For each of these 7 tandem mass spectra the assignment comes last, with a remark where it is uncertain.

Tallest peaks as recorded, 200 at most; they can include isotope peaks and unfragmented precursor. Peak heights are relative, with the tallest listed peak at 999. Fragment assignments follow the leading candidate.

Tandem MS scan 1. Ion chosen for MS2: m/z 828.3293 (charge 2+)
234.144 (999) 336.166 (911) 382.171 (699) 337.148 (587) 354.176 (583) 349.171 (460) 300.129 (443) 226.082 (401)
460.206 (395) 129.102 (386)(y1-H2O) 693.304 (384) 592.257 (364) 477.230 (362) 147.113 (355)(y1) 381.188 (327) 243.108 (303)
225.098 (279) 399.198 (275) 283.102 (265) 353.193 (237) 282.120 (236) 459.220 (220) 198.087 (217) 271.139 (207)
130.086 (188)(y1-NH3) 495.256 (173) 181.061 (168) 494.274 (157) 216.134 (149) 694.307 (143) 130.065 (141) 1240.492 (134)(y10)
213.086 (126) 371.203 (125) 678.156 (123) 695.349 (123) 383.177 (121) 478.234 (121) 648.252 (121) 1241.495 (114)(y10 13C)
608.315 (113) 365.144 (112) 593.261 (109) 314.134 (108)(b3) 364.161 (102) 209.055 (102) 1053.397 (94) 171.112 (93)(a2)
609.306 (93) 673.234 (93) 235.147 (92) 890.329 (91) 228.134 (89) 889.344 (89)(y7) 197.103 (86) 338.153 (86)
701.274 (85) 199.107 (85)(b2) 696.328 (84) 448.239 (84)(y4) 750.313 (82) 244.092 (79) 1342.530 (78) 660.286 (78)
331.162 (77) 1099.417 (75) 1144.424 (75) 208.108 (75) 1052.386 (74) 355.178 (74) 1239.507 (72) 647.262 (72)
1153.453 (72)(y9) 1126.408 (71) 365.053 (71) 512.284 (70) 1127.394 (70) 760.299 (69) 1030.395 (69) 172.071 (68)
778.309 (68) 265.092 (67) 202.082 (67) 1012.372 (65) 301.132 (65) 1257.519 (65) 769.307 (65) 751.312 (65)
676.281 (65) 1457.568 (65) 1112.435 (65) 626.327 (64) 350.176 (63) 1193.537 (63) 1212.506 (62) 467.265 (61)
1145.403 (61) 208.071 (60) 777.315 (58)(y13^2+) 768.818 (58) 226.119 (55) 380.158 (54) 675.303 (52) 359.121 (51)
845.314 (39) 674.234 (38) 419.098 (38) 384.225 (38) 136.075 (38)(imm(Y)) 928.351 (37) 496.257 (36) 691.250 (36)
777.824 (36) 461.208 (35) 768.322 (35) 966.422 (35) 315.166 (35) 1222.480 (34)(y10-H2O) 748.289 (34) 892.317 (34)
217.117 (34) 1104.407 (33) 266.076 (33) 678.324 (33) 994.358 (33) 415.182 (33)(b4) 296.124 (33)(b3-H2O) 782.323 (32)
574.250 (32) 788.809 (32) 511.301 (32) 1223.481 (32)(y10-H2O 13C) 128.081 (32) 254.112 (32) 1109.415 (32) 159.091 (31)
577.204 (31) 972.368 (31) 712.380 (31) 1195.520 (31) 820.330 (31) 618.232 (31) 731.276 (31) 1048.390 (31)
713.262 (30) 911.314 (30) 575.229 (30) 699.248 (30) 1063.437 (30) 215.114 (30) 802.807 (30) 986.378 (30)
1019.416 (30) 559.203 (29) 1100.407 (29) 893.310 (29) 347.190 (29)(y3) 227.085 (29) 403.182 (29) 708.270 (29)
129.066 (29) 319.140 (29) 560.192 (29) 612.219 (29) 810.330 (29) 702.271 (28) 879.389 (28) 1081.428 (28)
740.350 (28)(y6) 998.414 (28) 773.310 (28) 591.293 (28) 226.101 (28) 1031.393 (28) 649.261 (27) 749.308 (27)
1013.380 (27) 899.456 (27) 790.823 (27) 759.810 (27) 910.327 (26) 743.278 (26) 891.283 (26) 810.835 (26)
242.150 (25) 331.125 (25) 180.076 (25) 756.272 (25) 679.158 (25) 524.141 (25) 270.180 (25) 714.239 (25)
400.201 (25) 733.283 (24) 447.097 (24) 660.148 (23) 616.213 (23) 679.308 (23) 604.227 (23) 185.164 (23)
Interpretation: TPDTSTYC(+45.99)YETAEK selected as M+1, probability 70% / other, probability 30%
Neutral mass: 1654.644 Da (M+1 peak)

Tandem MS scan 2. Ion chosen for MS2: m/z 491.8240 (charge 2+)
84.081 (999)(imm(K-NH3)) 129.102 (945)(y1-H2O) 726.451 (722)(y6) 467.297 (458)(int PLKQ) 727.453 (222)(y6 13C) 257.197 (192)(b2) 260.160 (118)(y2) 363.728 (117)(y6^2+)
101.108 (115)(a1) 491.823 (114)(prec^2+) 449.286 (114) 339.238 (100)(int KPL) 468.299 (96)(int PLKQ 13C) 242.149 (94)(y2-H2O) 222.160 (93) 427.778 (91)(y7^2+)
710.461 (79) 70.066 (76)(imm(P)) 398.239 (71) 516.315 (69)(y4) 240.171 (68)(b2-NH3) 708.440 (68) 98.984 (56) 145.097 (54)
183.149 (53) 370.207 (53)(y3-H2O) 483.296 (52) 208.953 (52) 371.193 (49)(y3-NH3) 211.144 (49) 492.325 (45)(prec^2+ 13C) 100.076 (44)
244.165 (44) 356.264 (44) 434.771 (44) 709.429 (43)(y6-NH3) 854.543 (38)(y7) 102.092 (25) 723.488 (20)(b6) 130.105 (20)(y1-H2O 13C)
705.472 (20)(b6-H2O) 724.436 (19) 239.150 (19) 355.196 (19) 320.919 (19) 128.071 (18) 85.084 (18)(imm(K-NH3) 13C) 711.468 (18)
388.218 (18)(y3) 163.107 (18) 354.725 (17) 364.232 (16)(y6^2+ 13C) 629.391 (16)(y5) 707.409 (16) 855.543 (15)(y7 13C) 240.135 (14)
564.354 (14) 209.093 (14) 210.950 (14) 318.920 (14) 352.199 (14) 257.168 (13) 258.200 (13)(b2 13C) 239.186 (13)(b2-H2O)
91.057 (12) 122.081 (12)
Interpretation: KKPLKQP(+15.99)K, probability 75% / other, probability 25%
Neutral mass: 981.633 Da

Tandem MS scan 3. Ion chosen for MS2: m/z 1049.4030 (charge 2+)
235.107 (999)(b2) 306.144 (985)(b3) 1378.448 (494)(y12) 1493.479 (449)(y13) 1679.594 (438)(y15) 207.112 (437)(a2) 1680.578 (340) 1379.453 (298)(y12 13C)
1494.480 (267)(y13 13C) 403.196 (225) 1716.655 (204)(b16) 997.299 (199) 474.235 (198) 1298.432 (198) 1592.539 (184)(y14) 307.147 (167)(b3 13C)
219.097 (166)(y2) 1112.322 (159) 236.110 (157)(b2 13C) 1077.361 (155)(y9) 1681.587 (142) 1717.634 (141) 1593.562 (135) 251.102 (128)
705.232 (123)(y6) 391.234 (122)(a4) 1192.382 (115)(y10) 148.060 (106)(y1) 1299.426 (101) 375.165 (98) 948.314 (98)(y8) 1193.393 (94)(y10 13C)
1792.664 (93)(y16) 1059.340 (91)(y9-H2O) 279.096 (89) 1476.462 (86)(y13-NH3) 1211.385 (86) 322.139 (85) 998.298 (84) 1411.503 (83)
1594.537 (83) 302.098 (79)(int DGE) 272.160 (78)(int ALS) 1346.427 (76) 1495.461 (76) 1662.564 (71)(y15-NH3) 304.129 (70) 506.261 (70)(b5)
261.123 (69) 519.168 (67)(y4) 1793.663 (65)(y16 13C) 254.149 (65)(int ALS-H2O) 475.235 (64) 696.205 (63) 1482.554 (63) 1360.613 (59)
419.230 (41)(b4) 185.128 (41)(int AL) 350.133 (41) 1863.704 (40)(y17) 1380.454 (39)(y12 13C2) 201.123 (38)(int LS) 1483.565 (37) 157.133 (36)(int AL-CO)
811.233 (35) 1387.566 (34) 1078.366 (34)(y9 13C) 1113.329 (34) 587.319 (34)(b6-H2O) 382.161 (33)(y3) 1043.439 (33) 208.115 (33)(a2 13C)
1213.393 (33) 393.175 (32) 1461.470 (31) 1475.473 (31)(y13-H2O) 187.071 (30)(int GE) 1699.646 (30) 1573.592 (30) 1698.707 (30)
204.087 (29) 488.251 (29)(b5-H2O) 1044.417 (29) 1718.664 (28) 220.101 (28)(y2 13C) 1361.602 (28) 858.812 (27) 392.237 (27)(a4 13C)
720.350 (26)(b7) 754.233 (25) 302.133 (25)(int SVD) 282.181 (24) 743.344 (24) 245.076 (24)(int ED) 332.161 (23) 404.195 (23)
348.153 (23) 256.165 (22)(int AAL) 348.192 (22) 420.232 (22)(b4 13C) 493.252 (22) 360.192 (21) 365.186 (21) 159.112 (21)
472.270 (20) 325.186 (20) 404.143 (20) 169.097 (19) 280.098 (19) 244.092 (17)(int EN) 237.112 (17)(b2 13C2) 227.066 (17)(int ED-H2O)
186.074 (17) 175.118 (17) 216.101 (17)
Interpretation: YAALSVDGEDENEGEDYAE plus a sodium ion in place of a proton (+21.982 Da), site not determined, probability 90%
Neutral mass: 2096.791 Da

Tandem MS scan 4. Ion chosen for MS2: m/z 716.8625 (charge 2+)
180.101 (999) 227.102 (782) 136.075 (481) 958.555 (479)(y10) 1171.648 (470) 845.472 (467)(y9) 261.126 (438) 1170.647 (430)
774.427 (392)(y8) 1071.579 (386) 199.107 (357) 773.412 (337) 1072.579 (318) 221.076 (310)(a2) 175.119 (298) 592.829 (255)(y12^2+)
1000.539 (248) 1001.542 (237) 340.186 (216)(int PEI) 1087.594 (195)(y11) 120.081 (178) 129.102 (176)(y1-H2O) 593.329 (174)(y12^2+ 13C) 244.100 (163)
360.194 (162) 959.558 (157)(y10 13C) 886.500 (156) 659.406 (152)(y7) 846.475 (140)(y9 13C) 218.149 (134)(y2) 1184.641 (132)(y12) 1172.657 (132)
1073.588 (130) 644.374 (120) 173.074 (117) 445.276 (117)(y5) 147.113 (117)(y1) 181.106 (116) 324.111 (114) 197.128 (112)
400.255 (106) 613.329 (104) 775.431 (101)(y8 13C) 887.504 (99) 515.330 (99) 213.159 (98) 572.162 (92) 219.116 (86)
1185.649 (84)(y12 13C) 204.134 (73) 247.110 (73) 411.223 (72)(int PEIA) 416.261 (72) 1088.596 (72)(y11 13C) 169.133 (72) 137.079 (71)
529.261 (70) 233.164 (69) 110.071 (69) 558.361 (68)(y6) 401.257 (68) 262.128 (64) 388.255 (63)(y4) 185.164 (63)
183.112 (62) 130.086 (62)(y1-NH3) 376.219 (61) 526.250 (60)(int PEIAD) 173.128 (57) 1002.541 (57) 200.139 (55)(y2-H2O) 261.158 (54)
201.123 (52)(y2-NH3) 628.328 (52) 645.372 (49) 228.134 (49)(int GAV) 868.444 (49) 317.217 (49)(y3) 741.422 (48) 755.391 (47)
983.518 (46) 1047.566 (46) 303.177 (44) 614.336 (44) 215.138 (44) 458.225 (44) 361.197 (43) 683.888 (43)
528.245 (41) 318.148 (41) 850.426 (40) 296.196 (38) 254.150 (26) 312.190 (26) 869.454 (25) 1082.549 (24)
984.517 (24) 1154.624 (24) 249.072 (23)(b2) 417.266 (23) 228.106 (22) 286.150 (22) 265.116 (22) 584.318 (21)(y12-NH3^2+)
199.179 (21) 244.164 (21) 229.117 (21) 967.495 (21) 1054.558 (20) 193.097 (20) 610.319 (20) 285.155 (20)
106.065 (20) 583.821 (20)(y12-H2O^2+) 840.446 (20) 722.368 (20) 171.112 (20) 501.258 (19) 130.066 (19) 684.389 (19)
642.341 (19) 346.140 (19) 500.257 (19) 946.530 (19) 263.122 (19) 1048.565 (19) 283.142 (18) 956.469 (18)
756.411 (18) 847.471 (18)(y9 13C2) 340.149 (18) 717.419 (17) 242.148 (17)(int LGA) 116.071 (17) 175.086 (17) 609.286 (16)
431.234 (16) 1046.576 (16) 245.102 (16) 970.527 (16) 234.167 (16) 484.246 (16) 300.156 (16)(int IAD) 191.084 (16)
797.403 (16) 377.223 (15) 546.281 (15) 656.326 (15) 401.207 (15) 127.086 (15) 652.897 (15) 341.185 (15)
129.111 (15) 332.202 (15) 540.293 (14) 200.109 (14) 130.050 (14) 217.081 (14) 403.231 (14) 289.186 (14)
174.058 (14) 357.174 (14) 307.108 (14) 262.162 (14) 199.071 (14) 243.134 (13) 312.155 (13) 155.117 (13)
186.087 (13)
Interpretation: C(+45.99)VPEIADTLGAVAK, probability 99%
Intensity explained: 29% | Neutral mass: 1431.710 Da | Cleavage: one end was not made by the enzyme

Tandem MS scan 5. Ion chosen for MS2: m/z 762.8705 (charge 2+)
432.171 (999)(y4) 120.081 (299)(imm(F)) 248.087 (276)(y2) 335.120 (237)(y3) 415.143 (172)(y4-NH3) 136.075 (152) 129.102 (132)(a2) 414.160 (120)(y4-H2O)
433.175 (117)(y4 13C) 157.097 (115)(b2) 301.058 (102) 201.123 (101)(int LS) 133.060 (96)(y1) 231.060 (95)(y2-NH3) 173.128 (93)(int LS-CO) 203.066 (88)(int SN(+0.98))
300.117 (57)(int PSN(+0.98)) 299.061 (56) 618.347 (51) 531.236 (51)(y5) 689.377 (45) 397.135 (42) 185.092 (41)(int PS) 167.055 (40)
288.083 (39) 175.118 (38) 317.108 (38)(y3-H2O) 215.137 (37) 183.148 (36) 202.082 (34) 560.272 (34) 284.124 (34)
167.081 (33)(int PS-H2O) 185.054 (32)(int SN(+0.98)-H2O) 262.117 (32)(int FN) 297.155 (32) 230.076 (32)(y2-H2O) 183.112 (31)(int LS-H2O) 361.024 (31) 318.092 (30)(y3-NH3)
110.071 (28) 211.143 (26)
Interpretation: GVLSAFNFGTVPSN(+0.98)N, probability 85% / other, probability 15%
Intensity explained: 79% | Neutral mass: 1523.726 Da

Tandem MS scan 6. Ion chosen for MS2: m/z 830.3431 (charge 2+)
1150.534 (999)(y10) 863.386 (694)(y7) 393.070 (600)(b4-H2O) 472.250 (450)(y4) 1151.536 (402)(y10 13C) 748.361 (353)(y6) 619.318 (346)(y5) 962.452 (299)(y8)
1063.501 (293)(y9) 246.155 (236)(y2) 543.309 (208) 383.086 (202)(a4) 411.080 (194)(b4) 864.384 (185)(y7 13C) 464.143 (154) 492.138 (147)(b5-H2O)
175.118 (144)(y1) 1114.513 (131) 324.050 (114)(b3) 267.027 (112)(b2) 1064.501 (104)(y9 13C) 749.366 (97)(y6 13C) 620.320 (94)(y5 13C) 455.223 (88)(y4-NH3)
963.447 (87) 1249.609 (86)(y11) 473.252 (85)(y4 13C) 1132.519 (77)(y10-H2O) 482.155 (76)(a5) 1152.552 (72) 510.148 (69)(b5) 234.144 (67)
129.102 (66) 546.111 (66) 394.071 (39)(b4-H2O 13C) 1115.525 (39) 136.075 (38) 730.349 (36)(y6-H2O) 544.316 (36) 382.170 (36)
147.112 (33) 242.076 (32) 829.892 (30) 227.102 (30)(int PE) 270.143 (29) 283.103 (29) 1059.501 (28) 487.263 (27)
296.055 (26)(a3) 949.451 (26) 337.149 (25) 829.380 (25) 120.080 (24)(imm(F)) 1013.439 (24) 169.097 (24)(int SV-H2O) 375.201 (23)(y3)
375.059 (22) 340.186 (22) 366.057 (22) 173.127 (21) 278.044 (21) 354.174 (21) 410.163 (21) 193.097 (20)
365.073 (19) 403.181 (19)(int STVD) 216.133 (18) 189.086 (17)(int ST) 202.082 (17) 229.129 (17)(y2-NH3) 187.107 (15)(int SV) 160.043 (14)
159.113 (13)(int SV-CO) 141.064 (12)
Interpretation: DC(+47.98)GSVSTVDEFPEAR, probability 90%
Intensity explained: 81% | Neutral mass: 1658.672 Da

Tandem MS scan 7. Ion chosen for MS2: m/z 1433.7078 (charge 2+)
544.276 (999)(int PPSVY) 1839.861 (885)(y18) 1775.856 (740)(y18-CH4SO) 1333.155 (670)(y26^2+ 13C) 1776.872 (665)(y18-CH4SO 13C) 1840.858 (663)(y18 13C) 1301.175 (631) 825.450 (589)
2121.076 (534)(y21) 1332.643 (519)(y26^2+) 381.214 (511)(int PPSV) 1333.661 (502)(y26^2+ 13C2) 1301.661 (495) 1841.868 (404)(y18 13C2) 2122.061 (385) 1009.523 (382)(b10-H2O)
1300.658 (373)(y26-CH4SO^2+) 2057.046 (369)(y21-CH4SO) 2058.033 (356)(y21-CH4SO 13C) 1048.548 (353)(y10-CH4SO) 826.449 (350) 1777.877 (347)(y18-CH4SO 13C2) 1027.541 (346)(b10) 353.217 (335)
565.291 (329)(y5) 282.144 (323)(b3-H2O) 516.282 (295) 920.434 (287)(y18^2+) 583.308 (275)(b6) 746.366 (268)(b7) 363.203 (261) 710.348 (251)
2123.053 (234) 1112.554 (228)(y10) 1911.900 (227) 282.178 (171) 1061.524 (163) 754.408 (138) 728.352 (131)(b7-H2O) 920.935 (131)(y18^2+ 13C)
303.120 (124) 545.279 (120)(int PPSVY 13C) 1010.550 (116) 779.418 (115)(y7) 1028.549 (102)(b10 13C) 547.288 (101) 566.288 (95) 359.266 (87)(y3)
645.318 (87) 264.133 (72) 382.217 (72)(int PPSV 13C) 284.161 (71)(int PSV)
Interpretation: TTPPSVYPLAPGSAAQTN(+0.98)SM(+15.99)VTLGC(+45.99)LVK, probability 75% / TTPPSVYPLAPGSAAQ(+0.98)TNSM(+15.99)VTLGC(+45.99)LVK, probability 10%
The fragments leave the site open.
Neutral mass: 2865.401 Da

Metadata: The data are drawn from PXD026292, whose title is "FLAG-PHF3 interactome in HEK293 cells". The origin of the sample is Homo sapiens. Sample conditions: strain: HEK293T; material: cells (anti-FLAG immunoprecipitate); treatment: empty vector control; time: 48 h after transfection; extract: glycine eluate, trypsin digest. Proteins were subjected to digestion with trypsin. Spectra were recorded on Q Exactive using HCD fragmentation.